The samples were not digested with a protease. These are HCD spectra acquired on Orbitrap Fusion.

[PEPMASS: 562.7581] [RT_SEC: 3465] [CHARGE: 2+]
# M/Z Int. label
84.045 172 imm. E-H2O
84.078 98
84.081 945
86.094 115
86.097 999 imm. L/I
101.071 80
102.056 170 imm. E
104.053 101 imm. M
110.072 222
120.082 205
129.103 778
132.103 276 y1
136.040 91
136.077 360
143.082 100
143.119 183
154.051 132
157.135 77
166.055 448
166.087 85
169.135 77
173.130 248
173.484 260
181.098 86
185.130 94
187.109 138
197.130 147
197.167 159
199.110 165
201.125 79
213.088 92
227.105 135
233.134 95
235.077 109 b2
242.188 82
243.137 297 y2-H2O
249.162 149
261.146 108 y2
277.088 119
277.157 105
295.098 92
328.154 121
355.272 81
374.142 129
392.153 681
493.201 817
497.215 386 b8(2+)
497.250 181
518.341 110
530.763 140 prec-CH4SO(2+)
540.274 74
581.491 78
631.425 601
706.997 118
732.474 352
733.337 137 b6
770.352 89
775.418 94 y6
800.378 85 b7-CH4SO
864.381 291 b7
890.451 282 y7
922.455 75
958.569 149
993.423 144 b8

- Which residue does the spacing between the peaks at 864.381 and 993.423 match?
  Difference 129.042, in line with glutamate (E) (residue mass 129.043).

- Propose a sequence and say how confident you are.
  SM[Oxidation]DNRLMEL (almost certain, 99%)
Probable co-eluting peptide: KILYITPEM[Oxidation], charge 2, m/z 562.31; its peaks: y1 166.055, b2 242.188, y2 295.098, b3 355.272, y3 392.153, y4 493.201, b4 518.341, b5 631.425, b6 732.474, b8 958.569